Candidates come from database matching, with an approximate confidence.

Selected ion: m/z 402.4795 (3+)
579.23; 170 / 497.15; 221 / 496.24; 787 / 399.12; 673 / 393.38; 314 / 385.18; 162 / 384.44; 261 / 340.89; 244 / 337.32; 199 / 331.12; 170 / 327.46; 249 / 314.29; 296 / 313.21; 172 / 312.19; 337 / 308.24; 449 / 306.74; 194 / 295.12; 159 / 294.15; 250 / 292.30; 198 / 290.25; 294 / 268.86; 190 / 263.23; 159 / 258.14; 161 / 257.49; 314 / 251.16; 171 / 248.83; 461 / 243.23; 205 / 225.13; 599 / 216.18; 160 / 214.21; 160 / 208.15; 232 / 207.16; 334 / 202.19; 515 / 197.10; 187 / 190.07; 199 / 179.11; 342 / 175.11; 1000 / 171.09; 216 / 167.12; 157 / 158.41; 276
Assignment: SHS(ph)HT(ph)PSHR [fair]; or S(ph)HSHT(ph)PSHR [speculative]
These differ only in where the modification sits.
Ion assignments, assuming the first:
175.11  y1
197.10  a2
216.18  b4-H3PO4 2+
225.13  b2
248.83  y4 2+
290.25  y5-H3PO4 2+
294.15  b3-H3PO4 or y2-H2O
306.74  b5-H3PO4 2+
312.19  y2
399.12  y3
496.24  y4
497.15  y4 iso1

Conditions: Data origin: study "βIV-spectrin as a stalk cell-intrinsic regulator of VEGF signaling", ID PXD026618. The specimen is from Mus musculus. The sample: material: endothelial cells; extract: phosphopeptide enrichment, TiO2. Source instrument: Orbitrap Fusion Lumos. Fragment tolerance: 0.5 m/z.